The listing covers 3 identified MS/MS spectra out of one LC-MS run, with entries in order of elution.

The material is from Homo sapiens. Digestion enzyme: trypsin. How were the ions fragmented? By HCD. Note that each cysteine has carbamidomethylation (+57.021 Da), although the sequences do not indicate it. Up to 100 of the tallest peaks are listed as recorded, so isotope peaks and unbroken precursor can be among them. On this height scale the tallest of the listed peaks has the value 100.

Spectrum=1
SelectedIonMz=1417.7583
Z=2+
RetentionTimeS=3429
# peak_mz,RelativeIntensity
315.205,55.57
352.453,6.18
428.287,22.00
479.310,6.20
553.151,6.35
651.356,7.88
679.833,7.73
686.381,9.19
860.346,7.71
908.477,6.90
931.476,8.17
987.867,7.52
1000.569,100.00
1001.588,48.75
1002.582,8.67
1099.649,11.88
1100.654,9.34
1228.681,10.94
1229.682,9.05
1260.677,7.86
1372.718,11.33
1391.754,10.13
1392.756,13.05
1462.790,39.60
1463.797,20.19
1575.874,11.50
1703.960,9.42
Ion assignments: 315.205 (y3), 428.287 (y4), 931.476 (b10), 1000.569 (y10), 1099.649 (y11), 1100.654 (y11 M+1), 1228.681 (y12), 1229.682 (y12 M+1), 1372.718 (b14), 1391.754 (y13), 1392.756 (y13 M+1), 1462.790 (y14), 1463.797 (y14 M+1), 1575.874 (y15), 1703.960 (y16)
Rank 1: TVGILDM(ox)GGASLQIAYEVPTSTSVLPAK (0.90)
Backbone bonds with an ion: 10 of 27 | Residues the ladder does not order: T1-A10, S11-L12, P19-V24, P26-K28

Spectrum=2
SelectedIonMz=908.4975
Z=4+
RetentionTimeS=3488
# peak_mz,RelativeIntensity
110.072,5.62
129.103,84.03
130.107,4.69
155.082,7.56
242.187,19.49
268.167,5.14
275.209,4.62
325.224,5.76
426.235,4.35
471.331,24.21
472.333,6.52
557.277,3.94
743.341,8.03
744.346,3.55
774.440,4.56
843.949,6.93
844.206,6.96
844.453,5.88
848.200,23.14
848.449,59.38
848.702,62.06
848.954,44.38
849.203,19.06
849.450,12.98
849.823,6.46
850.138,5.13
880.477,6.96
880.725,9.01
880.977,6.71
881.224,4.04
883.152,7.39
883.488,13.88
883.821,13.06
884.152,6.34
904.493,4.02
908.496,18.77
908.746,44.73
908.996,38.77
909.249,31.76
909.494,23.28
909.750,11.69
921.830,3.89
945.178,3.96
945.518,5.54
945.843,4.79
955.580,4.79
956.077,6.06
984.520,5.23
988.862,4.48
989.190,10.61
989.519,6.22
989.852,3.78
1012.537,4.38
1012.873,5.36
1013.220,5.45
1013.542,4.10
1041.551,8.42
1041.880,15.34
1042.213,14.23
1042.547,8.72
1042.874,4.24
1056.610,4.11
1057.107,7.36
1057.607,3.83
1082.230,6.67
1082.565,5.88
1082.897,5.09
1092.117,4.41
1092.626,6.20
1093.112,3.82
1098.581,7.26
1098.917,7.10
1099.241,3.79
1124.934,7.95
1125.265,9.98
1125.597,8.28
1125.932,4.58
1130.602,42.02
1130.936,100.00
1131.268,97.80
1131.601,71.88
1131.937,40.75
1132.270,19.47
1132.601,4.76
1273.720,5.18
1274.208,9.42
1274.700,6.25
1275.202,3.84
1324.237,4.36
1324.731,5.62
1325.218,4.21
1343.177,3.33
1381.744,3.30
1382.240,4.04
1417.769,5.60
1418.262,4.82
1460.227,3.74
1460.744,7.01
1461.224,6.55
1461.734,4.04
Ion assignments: 110.072 (imm. H), 129.103 (y1-H2O), 130.107 (y1-H2O M+1), 242.187 (b2), 268.167 (internal PGI), 275.209 (y2), 325.224 (internal PVK), 426.235 (internal PGISA), 471.331 (y4), 472.333 (y4 M+1), 557.277 (internal PGISAM), 848.200 (y32++++), 848.449 (y32++++ M+1), 848.702 (y32++++ M+2), 848.954 (y32++++ M+3), 883.152 (y24+++), 883.488 (y24+++ M+1), 883.821 (y24+++ M+2), 884.152 (y24+++ M+3), 908.496 (precursor++++), 908.746 (precursor++++ M+1), 908.996 (precursor++++ M+2), 909.249 (precursor++++ M+3), 945.178 (y26+++), 945.518 (y26+++ M+1), 955.580 (y17++), 956.077 (y17++ M+1), 984.520 (b10), 988.862 (y27+++), 989.190 (y27+++ M+1), 989.519 (y27+++ M+2), 989.852 (y27+++ M+3), 1012.537 (y28+++), 1012.873 (y28+++ M+1), 1041.551 (y29+++), 1041.880 (y29+++ M+1), 1042.213 (y29+++ M+2), 1042.547 (y29+++ M+3), 1056.610 (y19++), 1057.107 (y19++ M+1), 1057.607 (y19++ M+2), 1092.117 (y20++), 1092.626 (y20++ M+1), 1130.602 (y32+++), 1130.936 (y32+++ M+1), 1131.268 (y32+++ M+2), 1131.601 (y32+++ M+3), 1273.720 (y23++), 1324.237 (y24++), 1324.731 (y24++ M+1), 1381.744 (y25++), 1382.240 (y25++ M+1)
Rank 1: IKPGISAMADTPEHASDYLRPLLSFAAAHVPVKK (0.99)
Backbone bonds with an ion: 13 of 33 | Residues the ladder does not order: I1-K2, P3-I5, P12-H14, S16-D17, Y18-V30, P31-V32

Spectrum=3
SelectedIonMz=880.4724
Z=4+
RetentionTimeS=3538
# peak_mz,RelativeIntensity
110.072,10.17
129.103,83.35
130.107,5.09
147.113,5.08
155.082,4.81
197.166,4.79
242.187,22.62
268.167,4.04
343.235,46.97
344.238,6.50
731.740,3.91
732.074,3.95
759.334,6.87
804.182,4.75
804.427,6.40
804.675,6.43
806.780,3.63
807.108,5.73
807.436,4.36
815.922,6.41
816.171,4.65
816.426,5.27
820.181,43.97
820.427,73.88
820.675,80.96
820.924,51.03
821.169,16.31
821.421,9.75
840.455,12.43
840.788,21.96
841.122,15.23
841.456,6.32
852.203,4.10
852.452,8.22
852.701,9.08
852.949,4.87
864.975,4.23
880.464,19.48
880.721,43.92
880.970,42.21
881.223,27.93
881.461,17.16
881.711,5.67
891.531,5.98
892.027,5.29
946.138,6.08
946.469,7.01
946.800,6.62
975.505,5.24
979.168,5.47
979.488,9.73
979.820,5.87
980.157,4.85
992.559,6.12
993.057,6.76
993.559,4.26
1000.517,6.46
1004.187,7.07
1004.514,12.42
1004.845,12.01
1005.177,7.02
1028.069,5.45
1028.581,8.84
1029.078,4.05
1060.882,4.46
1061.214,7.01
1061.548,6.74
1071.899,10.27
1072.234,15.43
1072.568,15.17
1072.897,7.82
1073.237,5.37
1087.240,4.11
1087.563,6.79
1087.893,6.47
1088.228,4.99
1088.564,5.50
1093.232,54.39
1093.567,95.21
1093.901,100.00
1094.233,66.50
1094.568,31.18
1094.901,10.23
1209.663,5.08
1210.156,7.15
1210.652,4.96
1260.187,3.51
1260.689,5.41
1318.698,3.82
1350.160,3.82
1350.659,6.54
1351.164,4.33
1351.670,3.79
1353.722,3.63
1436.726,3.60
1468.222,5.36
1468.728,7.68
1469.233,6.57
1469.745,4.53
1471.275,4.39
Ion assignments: 110.072 (imm. H), 129.103 (y1-H2O), 130.107 (y1-H2O M+1), 147.113 (y1), 242.187 (b2), 268.167 (internal PGI), 343.235 (y3), 344.238 (y3 M+1), 806.780 (y22+++), 807.108 (y22+++ M+1), 807.436 (y22+++ M+2), 820.181 (y31++++), 820.427 (y31++++ M+1), 820.675 (y31++++ M+2), 820.924 (y31++++ M+3), 840.455 (y23+++), 840.788 (y23+++ M+1), 841.122 (y23+++ M+2), 841.456 (y23+++ M+3), 852.203 (y32++++), 852.452 (y32++++ M+1), 852.701 (y32++++ M+2), 852.949 (y32++++ M+3), 891.531 (y16++), 892.027 (y16++ M+1), 992.559 (y18++), 993.057 (y18++ M+1), 993.559 (y18++ M+2), 1000.517 (b10), 1004.187 (y28+++), 1004.514 (y28+++ M+1), 1004.845 (y28+++ M+2), 1005.177 (y28+++ M+3), 1028.069 (y19++), 1060.882 (y30+++), 1061.214 (y30+++ M+1), 1061.548 (y30+++ M+2), 1093.232 (y31+++), 1093.567 (y31+++ M+1), 1093.901 (y31+++ M+2), 1094.233 (y31+++ M+3), 1209.663 (y22++), 1210.156 (y22++ M+1), 1210.652 (y22++ M+2), 1260.187 (y23++), 1260.689 (y23++ M+1)
Rank 1: IKPGISAM(ox)ADTPEHASDYLRPLLSFAAAHVPVK (0.99)
Backbone bonds with an ion: 11 of 32 | Residues the ladder does not order: G4-I5, S6-D10, P12-H14, S16-D17, Y18-V30, P31-V32